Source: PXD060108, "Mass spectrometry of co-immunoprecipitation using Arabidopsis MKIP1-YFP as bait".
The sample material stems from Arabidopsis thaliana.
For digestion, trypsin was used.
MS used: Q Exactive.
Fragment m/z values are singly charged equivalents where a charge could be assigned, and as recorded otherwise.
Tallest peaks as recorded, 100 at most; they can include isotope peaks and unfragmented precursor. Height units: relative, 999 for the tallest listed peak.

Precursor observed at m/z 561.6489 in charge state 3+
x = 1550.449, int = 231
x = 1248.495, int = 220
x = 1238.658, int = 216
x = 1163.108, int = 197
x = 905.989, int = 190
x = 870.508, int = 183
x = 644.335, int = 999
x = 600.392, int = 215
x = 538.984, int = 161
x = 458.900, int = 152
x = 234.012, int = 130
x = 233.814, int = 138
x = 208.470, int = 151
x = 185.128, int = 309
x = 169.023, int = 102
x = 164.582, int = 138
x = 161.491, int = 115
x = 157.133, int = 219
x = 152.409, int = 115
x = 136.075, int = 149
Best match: ALADSIIELIPDEKR - low
Neutral mass: 1681.925 Da
Assignments:
a2: 157.13
b2: 185.13
y5: 644.34
y7: 870.51